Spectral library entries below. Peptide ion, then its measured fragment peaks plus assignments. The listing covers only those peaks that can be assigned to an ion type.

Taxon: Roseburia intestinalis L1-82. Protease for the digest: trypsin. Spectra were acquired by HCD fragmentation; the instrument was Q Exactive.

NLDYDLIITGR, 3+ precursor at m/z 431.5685
1. (112.087, 56) (imm R-NH3)
2. (136.076, 207) (imm Y)
3. (158.092, 153) (y1-NH3+)
4. (175.119, 279) (y1+)
5. (187.144, 65) (int IT-CO)
6. (199.180, 109) (int LI-CO)
7. (200.139, 360) (a2+)
8. (201.123, 51) (int LD-CO)
9. (211.108, 70) (b2-NH3+)
10. (215.114, 115) (y2-NH3+)
11. (215.139, 52) (int IT)
12. (227.175, 40) (int LI)
13. (228.134, 330) (b2+)
14. (229.119, 69) (int LD)
15. (232.140, 169) (y2+)
16. (251.102, 144) (int DY-CO)
17. (279.097, 123) (int DY)
18. (316.161, 118) (y3-NH3+)
19. (333.188, 659) (y3+)
20. (343.161, 149) (b3+)
21. (394.124, 140) (int DYD)
22. (428.262, 36) (y4-H2O+)
23. (446.272, 999) (y4+)
24. (507.207, 52) (int LDYD)
25. (559.356, 162) (y5+)
26. (621.251, 79) (b5+)
27. (734.334, 41) (b6+)
Confidence: very strong

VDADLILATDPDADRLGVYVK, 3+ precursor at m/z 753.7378
1. (157.133, 142) (int LA-CO)
2. (185.128, 213) (int LA)
3. (187.071, 189) (int DA)
4. (187.107, 248) (a2+)
5. (199.180, 355) (int LI-CO)
6. (201.123, 236) (int DL-CO)
7. (215.102, 617) (b2+)
8. (227.175, 420) (int LI)
9. (229.118, 283) (int DL)
10. (246.181, 232) (y2+)
11. (286.139, 206) (b3+)
12. (300.155, 275) (int ADL)
13. (302.098, 602) (int DAD)
14. (342.201, 150) (int DLI)
15. (401.166, 367) (b4+)
16. (409.244, 170) (y3+)
17. (413.239, 111) (int ADLI)
18. (415.182, 548) (int DADL)
19. (486.256, 177) (a5+)
20. (514.251, 312) (b5+)
21. (616.835, 999) (y11++)
22. (724.872, 209) (y13++)
23. (760.390, 371) (y14++)
24. (816.932, 519) (y15++)
25. (873.474, 167) (y16++)
26. (1020.586, 151) (y9+)
27. (1232.663, 701) (y11+)
28. (1347.686, 117) (y12+)
29. (1448.736, 157) (y13+)
Confidence: very strong

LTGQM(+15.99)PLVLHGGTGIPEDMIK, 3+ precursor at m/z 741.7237
1. (159.076, 131) (int TG)
2. (183.149, 197) (int PL-CO)
3. (186.087, 487) (int GQ)
4. (187.144, 928) (a2+)
5. (197.128, 207) (b2-H2O+)
6. (211.144, 355) (int PL)
7. (215.139, 702) (b2+)
8. (254.150, 203) (b3-H2O+)
9. (260.197, 252) (y2+)
10. (287.135, 458) (int TGQ)
11. (310.212, 420) (int PLV)
12. (333.122, 168) (int GQM(+15.99))
13. (342.129, 785) (int PED)
14. (391.237, 222) (y3+)
15. (400.218, 159) (b4+)
16. (434.170, 159) (int TGQM(+15.99))
17. (473.169, 244) (int PEDM)
18. (506.264, 165) (y4+)
19. (560.355, 190) (int PLVLH)
20. (586.254, 137) (int PEDMI)
21. (627.810, 185) (y12++)
22. (684.354, 265) (y13++)
23. (732.358, 999) (y6+)
24. (838.955, 622) (y16++)
25. (912.473, 207) (y17++)
26. (973.013, 169) (y19-CH4SO++)
27. (1005.013, 154) (y19++)
28. (1005.514, 215) (y19++ 13C)
29. (1060.533, 147) (y10+)
30. (1117.555, 519) (y11+)
31. (1254.614, 395) (y12+)
32. (1367.697, 203) (y13+)
Confidence: very strong

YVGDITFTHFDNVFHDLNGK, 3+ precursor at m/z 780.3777
1. (187.108, 59) (y2-NH3+)
2. (187.144, 66) (int IT-CO)
3. (201.123, 103) (int DI-CO)
4. (204.134, 76) (y2+)
5. (215.139, 75) (int IT)
6. (228.134, 54) (int LN)
7. (229.118, 95) (int DI)
8. (235.144, 999) (a2+)
9. (263.139, 192) (b2+)
10. (272.124, 61) (int VGD)
11. (286.139, 71) (int GDI)
12. (318.177, 113) (y3+)
13. (387.187, 53) (int GDIT)
14. (431.261, 109) (y4+)
15. (546.289, 118) (y5+)
16. (683.346, 99) (y6+)
17. (721.844, 57) (y12++)
18. (772.364, 78) (y13++)
19. (830.415, 87) (y7+)
20. (896.432, 96) (y15++)
21. (1038.992, 144) (y18++)
22. (1158.554, 67) (y10+)
23. (1305.622, 90) (y11+)
24. (1442.683, 52) (y12+)
25. (1443.687, 59) (y12+ 13C)
Confidence: very strong